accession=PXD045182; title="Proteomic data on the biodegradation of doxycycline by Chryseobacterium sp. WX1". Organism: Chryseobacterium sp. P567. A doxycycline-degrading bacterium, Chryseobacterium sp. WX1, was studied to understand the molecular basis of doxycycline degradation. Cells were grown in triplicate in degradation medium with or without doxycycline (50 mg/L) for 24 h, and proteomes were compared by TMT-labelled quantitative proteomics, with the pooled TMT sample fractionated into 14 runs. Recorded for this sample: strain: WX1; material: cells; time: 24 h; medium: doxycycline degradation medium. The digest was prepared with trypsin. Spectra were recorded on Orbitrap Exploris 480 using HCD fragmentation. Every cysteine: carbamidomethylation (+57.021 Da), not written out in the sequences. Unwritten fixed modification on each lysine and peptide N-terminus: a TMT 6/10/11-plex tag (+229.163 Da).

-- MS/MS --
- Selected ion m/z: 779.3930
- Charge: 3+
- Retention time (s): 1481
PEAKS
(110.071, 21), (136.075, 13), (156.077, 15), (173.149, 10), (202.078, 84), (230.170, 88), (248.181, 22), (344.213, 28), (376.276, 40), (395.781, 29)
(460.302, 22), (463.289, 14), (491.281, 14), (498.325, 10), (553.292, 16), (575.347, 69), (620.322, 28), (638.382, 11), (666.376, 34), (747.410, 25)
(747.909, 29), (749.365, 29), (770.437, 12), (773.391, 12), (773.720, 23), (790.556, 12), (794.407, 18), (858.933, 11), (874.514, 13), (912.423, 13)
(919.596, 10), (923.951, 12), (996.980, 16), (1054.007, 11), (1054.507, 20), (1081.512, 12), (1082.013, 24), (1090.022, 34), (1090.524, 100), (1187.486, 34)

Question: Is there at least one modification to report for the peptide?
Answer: Yes, the peptide carries deamidation on Q4.

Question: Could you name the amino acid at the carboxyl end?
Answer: Lysine, i.e. K.

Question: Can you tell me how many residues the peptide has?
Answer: Peptide length = 13 residues.

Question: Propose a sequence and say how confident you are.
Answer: NFEQ(+0.98)YCDTEEGKK 99%

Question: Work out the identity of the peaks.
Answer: 376.28: y1 +K | 790.56: y3 +GK | 395.78: y3++ | 919.60: y4 +E | 460.30: y4++ | 575.35: y6++ +TE | 794.41: y9++ +YCD | 858.93: y10++ +Q(+0.98) | 996.98: y12++ +FE | 344.21: b1 +N | 491.28: b2 +F | 620.32: b3 +E | 749.37: b4 +Q(+0.98) | 912.42: b5 +Y | 1187.49: b7 +CD | 463.29: a2 | 773.39: precursor-H2O+++ | 773.72: precursor-NH3+++ | 136.08: Imm-Y | 230.17: intact tag

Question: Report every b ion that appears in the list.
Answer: b1, b2, b3, b4, b5 and b7.

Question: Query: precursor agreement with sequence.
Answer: The computed m/z is 779.3943; the error is therefore -1.7 ppm.

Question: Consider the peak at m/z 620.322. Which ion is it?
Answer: m/z 620.322 = b3; the first 3 residues (NFE), charge 1+.